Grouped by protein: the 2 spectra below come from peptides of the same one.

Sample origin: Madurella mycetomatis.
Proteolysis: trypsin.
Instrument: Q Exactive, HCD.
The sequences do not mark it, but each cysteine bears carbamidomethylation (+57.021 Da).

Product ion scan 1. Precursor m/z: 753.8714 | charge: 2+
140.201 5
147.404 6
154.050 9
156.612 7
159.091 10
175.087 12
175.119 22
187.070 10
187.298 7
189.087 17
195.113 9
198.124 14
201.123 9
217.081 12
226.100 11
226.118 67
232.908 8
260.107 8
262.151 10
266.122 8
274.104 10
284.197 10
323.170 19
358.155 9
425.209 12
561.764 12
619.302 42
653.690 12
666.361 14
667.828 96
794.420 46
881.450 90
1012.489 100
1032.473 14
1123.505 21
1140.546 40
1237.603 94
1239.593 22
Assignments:
175.12	y1 +R
262.15	y2 +S
425.21	y3 +Y
666.36	y5 +QL
794.42	y7 +GA
881.45	y8 +S
1012.49	y9 +M
1140.55	y10 +Q
1237.60	y11 +P
619.30	y11++
667.83	y12++ +P
1123.51	y10-NH3
561.76	y10-H2O++
195.11	internal PP
198.12	internal PQ-CO
226.12	internal PQ
260.11	internal QM
323.17	internal PPQ
Hits:
  ATPPQMSGAQLYSR, 99%

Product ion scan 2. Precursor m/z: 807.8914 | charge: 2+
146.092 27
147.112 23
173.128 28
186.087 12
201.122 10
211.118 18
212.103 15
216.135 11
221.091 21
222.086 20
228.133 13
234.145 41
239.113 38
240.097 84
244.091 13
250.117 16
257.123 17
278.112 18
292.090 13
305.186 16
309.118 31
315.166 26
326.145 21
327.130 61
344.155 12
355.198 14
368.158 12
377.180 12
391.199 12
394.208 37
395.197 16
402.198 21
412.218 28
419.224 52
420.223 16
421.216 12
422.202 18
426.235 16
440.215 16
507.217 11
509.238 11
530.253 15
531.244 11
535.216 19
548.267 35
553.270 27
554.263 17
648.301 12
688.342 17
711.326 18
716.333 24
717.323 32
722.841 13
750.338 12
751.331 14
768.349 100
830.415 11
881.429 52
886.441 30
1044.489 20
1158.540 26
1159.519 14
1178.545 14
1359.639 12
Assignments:
147.11	y1 +K
234.15	y2 +S
305.19	y3 +A
419.22	y4 +N
548.27	y5 +E
711.33	y6 +Y
768.35	y7 +G
881.43	y8 +L
1044.49	y9 +Y
1158.54	y10 +N
257.12	b2 +QQ
344.16	b3 +S
216.14	y2-H2O
402.20	y4-NH3
530.25	y5-H2O
531.24	y5-NH3
750.34	y7-H2O
751.33	y7-NH3
239.11	b2-H2O
240.10	b2-NH3
326.15	b3-H2O
327.13	b3-NH3
440.22	b4-NH3
553.27	b5-H2O
554.26	b5-NH3
716.33	b6-H2O
717.32	b6-NH3
886.44	b8-H2O
1178.55	b10-H2O
173.13	internal SI-CO
186.09	internal NA
201.12	internal SI
221.09	internal GY
228.13	internal IN
244.09	internal EN
250.12	internal NY-CO
278.11	internal NY
315.17	internal SIN
391.20	internal INY
Hits:
  QQSINYLGYENASK, 99%

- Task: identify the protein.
  Mitochondrial phosphate carrier protein (MMYC01_208974, A0A175VVD3).

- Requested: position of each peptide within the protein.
  ATPPQMSGAQLYSR (17-30), QQSINYLGYENASK (110-123).

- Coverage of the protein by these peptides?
  28 of 318 residues, which is 9%.